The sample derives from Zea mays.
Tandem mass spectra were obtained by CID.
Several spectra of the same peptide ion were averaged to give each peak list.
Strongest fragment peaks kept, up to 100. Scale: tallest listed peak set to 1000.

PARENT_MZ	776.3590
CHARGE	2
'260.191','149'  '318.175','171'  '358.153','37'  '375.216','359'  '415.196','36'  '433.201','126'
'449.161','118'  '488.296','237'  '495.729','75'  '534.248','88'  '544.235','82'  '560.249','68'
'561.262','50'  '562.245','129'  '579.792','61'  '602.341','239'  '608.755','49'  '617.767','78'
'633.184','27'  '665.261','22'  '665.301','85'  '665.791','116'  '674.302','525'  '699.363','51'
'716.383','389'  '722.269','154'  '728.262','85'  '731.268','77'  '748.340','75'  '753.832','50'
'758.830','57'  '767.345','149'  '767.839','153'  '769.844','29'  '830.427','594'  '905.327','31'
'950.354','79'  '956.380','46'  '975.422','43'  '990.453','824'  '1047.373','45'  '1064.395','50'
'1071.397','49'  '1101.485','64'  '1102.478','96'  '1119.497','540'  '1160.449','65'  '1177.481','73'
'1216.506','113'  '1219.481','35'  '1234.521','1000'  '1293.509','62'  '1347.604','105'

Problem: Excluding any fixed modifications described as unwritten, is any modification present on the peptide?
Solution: Yes. Present: carbamidomethylation on C6.

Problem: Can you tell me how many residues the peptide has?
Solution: It has 13 residues.

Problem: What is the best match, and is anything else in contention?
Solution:
  GFIDEC(cam)NNNLDLK	confident, 99%

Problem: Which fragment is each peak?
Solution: 260.191: y2, 375.216: y3, 488.296: y4, 602.341: y5, 716.383: y6, 830.427: y7, 990.453: y8, 495.729: y8^2, 1119.497: y9, 560.249: y9^2, 1234.521: y10, 617.767: y10^2, 1347.604: y11, 674.302: y11^2, 318.175: b3, 433.201: b4, 562.245: b5, 722.269: b6, 950.354: b8, 1064.395: b9, 1177.481: b10, 699.363: y6-NH3, 1101.485: y9-H2O, 1102.478: y9-NH3, 1216.506: y10-H2O, 608.755: y10-H2O^2, 665.301: y11-H2O^2, 665.791: y11-NH3^2, 415.196: b4-H2O, 544.235: b5-H2O, 1047.373: b9-NH3, 1160.449: b10-NH3, 534.248: a5, 767.345: precursor-H2O^2, 767.839: precursor-NH3^2, 358.153: internal IDE

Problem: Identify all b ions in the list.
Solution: b3, b4, b5, b6, b8, b9 and b10.